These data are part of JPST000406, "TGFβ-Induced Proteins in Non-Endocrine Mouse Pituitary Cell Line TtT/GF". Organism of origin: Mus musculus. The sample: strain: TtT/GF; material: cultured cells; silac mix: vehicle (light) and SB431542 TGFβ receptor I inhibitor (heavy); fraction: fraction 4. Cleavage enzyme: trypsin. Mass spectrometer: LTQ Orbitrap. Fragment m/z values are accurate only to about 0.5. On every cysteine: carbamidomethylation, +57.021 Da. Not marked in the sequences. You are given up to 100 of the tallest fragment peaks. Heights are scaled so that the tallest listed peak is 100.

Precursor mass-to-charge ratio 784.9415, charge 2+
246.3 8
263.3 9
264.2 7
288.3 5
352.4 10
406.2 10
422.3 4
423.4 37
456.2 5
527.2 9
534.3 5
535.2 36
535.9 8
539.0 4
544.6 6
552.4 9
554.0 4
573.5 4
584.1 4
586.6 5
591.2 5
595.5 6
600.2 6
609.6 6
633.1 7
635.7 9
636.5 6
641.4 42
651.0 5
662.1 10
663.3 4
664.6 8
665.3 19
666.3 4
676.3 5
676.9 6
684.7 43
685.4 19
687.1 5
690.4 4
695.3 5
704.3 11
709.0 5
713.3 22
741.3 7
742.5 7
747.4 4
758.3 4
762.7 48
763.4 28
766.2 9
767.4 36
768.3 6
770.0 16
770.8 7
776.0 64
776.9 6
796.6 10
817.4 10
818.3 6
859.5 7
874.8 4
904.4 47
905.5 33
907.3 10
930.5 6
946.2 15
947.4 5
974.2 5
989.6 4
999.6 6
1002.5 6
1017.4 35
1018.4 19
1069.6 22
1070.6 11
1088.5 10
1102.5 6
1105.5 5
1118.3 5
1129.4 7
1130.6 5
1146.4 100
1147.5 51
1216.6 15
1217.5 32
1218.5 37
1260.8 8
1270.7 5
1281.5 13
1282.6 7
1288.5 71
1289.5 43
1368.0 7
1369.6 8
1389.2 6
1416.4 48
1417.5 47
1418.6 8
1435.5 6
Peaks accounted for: y5 = 552.4, y6 = 665.3, y8 = 907.3, y9 = 1069.6, y9^2+ = 535.2, y11 = 1281.5, y11^2+ = 641.4, y12^2+ = 684.7, b6 = 662.1, b8 = 904.4, b9 = 1017.4, b10 = 1146.4, b11 = 1217.5, b12 = 1288.5, y4-17 = 406.2, b7-17 = 758.3, b10-17 = 1129.4, precursor-18^2+ = 776.0, b6 isotope = 663.3, y6 isotope = 666.3, b8 isotope = 905.5, b9 isotope = 1018.4, y9 isotope = 1070.6, b10 isotope = 1147.5, y11 isotope = 1282.6, b12 isotope = 1289.5
Peptide: TVSPDR(+6)LELEAAQK(+6) [confident, 99%]
Mods: a heavy SILAC label on R6 and a heavy SILAC label on K14
Explained intensity: 50%
Bonds covered: 9 of 13
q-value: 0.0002
Neutral mass: 1567.868 Da
Order not shown by the fragments: T1-V2, P4-D5, L7-E8, Q13-K14